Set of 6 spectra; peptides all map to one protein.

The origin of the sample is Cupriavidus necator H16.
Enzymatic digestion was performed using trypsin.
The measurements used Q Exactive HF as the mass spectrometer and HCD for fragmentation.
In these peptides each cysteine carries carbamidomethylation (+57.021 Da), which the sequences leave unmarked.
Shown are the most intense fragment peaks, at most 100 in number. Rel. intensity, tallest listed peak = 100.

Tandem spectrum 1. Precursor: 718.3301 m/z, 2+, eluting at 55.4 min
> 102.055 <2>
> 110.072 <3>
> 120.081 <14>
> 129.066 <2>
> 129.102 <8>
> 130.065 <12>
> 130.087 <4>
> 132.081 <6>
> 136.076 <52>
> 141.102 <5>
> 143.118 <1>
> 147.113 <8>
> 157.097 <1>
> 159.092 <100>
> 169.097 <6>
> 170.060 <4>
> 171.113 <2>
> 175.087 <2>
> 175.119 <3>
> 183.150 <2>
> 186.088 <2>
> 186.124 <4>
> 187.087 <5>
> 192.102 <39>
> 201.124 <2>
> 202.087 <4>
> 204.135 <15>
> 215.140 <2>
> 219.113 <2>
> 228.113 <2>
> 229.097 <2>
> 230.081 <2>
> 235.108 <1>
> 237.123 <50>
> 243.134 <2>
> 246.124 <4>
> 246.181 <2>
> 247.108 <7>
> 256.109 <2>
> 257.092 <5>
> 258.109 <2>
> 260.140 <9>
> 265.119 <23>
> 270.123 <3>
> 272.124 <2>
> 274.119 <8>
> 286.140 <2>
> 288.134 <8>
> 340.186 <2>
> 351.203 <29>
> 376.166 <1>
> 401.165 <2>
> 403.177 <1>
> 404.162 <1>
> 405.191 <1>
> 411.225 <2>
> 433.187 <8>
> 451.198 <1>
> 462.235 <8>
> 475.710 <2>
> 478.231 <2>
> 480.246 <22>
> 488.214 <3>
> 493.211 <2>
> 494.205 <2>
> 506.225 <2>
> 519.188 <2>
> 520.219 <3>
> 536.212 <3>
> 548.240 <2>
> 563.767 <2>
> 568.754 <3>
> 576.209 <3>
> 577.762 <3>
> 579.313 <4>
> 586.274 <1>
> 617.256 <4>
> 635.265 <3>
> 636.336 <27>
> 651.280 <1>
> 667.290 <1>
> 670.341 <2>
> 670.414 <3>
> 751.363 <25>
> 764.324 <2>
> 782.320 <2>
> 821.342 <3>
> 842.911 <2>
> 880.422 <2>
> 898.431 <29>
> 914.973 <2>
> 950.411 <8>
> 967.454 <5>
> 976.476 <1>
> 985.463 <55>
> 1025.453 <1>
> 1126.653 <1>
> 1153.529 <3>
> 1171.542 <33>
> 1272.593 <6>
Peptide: YTWSFDGVEFGK (0.99)
Peak annotations: 102.055 immonium E, 120.081 immonium F, 129.102 y1-H2O, 130.087 y1-NH3, 136.076 immonium Y, 147.113 y1, 157.097 int. GV, 159.092 immonium W, 186.124 y2-H2O, 204.135 y2, 235.108 int. SF, 237.123 a2, 246.124 int. WS-CO, 247.108 b2-H2O, 256.109 int. WS-H2O, 260.140 int. TW-CO, 265.119 b2, 270.123 int. TW-H2O, 272.124 int. DGV, 274.119 int. WS, 286.140 int. GVE, 288.134 int. TW, 351.203 y3, 401.165 int. DGVE, 433.187 b3-H2O, 451.198 b3, 462.235 y4-H2O, 480.246 y4, 520.219 b4-H2O, 536.212 int. WSFD, 577.762 y10-NH3^2, 579.313 y5, 586.274 y10^2, 636.336 y6, 667.290 b5-H2O, 751.363 y7, 782.320 b6-H2O, 880.422 y8-H2O, 898.431 y8, 967.454 y9-H2O, 985.463 y9, 1153.529 y10-H2O, 1171.542 y10, 1272.593 y11

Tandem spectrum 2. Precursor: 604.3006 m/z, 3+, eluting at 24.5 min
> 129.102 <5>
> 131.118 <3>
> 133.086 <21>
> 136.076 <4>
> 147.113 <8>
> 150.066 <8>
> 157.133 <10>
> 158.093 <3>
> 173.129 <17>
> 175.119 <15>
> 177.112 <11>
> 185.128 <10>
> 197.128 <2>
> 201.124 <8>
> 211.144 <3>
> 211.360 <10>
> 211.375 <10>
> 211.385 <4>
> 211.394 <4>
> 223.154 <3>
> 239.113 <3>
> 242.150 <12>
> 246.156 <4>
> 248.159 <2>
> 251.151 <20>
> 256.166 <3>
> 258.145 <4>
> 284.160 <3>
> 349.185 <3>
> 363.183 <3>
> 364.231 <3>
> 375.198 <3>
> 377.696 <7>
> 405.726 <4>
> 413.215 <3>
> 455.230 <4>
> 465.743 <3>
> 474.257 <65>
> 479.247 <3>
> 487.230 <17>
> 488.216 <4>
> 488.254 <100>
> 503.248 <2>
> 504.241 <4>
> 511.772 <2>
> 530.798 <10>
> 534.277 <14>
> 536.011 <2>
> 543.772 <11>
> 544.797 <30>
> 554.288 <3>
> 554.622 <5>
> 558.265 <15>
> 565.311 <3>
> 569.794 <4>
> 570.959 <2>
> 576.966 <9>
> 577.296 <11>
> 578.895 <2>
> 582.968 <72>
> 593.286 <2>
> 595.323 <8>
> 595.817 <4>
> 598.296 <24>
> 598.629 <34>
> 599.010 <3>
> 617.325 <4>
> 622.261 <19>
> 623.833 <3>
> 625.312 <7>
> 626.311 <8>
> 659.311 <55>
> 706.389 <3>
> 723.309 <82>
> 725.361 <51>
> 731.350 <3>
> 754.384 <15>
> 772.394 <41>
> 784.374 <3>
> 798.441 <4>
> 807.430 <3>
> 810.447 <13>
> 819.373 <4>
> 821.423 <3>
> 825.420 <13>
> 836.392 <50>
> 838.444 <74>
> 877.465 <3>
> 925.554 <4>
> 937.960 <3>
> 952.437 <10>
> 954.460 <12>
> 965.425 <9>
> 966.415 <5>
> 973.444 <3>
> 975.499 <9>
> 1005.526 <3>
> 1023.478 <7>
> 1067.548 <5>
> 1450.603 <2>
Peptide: GPGREVELHLTGNM[Oxidation]ER (0.99)
Peak annotations: 158.093 y1-NH3, 175.119 y1, 223.154 int. LH-CO, 251.151 int. LH, 363.183 b7^2, 455.230 y8-CH4SO^2, 479.247 b9-H2O^2, 487.230 y8^2, 488.254 b9^2, 511.772 y9-CH4SO^2, 543.772 y9^2, 544.797 b10^2, 558.265 y5-CH4SO, 582.968 parent-CH4SO^3, 595.323 b11^2, 598.296 parent-H2O^3, 598.629 parent-NH3^3, 622.261 y5, 623.833 b12^2, 659.311 y6-CH4SO, 723.309 y6, 725.361 b7, 772.394 y7-CH4SO, 810.447 a8, 819.373 y7-NH3, 821.423 b8-NH3, 836.392 y7, 838.444 b8, 973.444 y8, 975.499 b9

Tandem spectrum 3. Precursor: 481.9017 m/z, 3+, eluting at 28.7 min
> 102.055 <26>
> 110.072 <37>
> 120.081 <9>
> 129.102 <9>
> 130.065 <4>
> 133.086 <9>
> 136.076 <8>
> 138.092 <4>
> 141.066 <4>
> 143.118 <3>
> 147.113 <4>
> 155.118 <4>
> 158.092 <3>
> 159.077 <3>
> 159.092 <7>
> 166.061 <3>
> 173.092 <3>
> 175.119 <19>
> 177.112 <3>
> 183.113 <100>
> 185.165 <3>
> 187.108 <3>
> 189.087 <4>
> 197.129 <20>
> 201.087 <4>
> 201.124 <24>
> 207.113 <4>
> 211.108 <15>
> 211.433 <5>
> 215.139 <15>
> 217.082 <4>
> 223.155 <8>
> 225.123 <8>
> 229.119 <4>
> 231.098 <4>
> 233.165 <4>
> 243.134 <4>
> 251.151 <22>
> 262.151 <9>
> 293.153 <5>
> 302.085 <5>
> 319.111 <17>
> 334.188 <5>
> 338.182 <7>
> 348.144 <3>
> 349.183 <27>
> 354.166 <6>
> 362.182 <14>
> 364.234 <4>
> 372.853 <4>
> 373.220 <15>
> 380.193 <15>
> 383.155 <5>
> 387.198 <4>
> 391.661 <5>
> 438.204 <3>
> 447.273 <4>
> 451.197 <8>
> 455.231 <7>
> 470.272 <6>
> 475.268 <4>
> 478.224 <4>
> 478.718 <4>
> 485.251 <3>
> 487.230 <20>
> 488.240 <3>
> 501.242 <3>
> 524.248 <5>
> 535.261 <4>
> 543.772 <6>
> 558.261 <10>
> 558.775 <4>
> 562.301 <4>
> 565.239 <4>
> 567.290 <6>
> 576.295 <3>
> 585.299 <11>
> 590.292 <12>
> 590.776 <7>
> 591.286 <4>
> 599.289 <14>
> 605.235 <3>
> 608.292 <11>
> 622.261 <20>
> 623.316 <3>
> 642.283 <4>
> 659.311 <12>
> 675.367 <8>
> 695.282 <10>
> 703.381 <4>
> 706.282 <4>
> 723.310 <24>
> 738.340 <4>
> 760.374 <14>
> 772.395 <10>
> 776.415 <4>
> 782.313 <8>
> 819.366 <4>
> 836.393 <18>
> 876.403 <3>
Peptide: EVELHLTGNM[Oxidation]ER (0.99)
Peak annotations: 102.055 a1, 110.072 immonium H, 158.092 y1-NH3, 175.119 y1, 201.124 a2, 211.108 b2-H2O, 229.119 b2, 362.182 int. ELH-H2O, 364.234 int. LHL, 380.193 int. ELH, 387.198 y3-CH4SO, 451.197 y3, 455.231 y8-CH4SO^2, 478.224 y8-H2O^2, 478.718 y8-NH3^2, 487.230 y8^2, 501.242 y4-CH4SO, 535.261 y9-NH3^2, 543.772 y9^2, 558.261 y5-CH4SO, 565.239 y4, 590.292 b5-H2O, 599.289 y10-H2O^2, 605.235 y5-NH3, 622.261 y5, 659.311 y6-CH4SO, 703.381 b6-H2O, 706.282 y6-NH3, 723.310 y6, 772.395 y7-CH4SO, 819.366 y7-NH3, 836.393 y7

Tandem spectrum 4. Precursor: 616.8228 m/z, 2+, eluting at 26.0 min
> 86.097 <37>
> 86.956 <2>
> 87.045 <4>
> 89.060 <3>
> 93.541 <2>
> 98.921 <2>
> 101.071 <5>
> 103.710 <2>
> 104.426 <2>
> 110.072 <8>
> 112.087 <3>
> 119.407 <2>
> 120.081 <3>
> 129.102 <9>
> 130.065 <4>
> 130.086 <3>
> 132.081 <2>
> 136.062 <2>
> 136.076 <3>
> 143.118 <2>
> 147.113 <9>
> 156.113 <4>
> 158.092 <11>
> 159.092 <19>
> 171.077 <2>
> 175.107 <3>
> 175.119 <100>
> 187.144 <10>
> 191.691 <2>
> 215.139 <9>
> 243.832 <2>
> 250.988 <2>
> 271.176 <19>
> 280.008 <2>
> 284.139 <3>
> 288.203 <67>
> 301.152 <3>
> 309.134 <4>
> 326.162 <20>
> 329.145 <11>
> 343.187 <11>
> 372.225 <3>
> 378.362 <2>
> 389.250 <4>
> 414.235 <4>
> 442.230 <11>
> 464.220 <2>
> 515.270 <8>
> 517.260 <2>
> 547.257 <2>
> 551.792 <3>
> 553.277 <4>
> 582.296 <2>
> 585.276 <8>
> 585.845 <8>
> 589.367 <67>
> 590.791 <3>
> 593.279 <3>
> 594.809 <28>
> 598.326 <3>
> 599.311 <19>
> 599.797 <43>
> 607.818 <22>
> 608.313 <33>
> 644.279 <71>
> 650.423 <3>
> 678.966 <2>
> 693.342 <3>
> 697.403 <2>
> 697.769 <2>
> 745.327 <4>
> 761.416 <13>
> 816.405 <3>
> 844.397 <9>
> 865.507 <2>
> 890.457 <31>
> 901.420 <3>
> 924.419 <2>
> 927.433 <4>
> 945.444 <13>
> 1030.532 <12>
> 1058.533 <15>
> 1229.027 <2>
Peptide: WREGDTVTIR (0.99)
Peak annotations: 86.097 immonium L/I, 112.087 immonium R-NH3, 158.092 y1-NH3, 159.092 immonium W, 175.119 y1, 187.144 int. TI-CO, 215.139 int. TI, 271.176 y2-NH3, 288.203 y2, 326.162 b2-NH3, 343.187 b2, 372.225 y3-NH3, 389.250 y3, 464.220 b8-H2O^2, 515.270 y9-NH3^2, 589.367 y5, 607.818 parent-H2O^2, 608.313 parent-NH3^2, 644.279 b5, 745.327 b6, 761.416 y7, 816.405 a7, 844.397 b7, 890.457 y8, 927.433 b8-H2O, 945.444 b8, 1030.532 a9, 1058.533 b9

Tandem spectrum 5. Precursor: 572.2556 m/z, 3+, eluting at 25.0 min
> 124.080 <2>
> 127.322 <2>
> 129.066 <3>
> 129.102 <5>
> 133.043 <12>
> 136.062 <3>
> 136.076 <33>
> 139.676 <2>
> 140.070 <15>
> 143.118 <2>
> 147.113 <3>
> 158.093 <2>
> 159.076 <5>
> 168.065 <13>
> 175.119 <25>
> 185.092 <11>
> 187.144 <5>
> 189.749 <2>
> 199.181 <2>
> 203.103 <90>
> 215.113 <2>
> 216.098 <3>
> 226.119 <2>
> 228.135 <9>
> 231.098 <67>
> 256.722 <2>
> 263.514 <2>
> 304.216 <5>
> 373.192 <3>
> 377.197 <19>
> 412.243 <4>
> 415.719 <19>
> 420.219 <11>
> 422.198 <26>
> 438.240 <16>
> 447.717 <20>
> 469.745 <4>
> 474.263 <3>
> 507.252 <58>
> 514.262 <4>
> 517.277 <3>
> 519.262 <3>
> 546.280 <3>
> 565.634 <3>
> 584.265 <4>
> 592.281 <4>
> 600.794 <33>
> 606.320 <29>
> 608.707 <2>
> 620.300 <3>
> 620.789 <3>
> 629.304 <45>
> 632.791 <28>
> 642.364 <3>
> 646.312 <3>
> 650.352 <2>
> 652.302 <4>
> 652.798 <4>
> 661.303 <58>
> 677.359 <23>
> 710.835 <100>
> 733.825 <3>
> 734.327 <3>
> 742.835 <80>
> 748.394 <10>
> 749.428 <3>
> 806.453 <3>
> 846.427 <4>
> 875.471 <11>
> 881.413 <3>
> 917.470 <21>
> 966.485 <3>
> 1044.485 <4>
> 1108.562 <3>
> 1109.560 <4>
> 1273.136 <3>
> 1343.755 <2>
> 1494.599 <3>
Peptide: TEYGPGTDM[Oxidation]RVDMAR (0.98)
Peak annotations: 136.076 immonium Y, 158.093 y1-NH3, 159.076 int. GT, 175.119 y1, 203.103 a2, 231.098 b2, 377.197 y3, 415.719 y7-CH4SO^2, 447.717 y7^2, 584.265 y10^2, 600.794 y11-CH4SO^2, 629.304 y12-CH4SO^2, 632.791 y11^2, 652.302 y12-H2O^2, 652.798 y12-H2O^2 13C, 661.303 y12^2, 710.835 y13-CH4SO^2, 733.825 y13-H2O^2, 734.327 y13-NH3^2, 742.835 y13^2
Probably co-isolated: VGAHTVIAGCAAVSGSTR (3+), giving 228.135 b3, 420.219 y4, 507.252 y5, 606.320 y6, 677.359 y7, 748.394 y8, 749.428 b8, 806.453 b9, 966.485 b10, 1108.562 b12

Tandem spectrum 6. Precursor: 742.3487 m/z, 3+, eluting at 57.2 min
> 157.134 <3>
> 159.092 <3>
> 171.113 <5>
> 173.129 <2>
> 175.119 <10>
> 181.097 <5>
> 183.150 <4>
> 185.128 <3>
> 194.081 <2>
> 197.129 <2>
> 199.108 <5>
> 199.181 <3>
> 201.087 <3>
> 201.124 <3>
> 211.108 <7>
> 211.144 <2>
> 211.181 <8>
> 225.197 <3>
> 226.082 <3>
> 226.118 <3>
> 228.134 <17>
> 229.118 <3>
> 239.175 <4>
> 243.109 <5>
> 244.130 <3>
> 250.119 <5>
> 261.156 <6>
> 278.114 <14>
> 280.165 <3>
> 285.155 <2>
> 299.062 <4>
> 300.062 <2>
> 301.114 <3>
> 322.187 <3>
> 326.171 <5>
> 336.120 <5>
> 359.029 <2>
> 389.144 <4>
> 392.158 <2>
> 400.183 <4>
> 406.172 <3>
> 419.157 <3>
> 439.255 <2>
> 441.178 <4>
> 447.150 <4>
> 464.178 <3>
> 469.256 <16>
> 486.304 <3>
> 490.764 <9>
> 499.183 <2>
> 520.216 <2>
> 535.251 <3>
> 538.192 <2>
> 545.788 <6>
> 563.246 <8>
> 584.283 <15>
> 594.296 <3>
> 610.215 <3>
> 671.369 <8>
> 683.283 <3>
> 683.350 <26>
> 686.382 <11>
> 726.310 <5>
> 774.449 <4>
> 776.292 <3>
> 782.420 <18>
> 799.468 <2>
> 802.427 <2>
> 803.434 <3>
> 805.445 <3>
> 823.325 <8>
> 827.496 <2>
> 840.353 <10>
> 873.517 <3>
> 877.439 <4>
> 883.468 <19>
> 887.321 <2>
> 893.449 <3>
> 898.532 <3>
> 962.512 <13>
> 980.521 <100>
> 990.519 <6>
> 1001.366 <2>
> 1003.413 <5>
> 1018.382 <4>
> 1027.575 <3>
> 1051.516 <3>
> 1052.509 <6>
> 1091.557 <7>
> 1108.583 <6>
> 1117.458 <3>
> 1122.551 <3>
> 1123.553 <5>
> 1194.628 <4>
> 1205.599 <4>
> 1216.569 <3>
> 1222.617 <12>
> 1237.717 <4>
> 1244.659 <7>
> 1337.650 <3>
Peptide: VQGDYYNYNQPTVVDFFR (0.99)
Peak annotations: 171.113 int. PT-CO, 173.129 int. TV-CO, 175.119 y1, 181.097 int. PT-H2O, 199.108 int. PT, 201.124 int. TV, 211.108 b2-NH3, 226.118 int. QP, 228.134 b2, 243.109 int. NQ, 250.119 int. YN-CO, 278.114 int. YN, 285.155 b3, 301.114 int. QGD, 322.187 y2, 336.120 int. GDY, 392.158 int. NYN, 400.183 b4, 406.172 int. YNQ, 441.178 int. YYN, 464.178 int. QGDY, 469.256 y3, 490.764 y8^2, 499.183 int. GDYY, 520.216 int. NYNQ, 535.251 a5, 545.788 y9-H2O^2, 563.246 b5, 584.283 y4, 683.350 y5, 726.310 b6, 782.420 y6, 823.325 b7-NH3, 840.353 b7, 883.468 y7, 962.512 y8-H2O, 980.521 y8, 1003.413 b8, 1091.557 y9-NH3, 1108.583 y9, 1117.458 b9, 1205.599 y10-NH3, 1222.617 y10

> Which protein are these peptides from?
Copper resistance protein A, multi-copper oxidase (copA, Q0JZ57).

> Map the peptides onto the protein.
WREGDTVTIR (99-108), VQGDYYNYNQPTVVDFFR (215-232), TEYGPGTDMRVDMAR (449-463), GPGREVELHLTGNMER (497-512), EVELHLTGNMER (501-512), YTWSFDGVEFGK (513-524).

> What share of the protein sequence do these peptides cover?
71 of 614 amino acid residues (12%).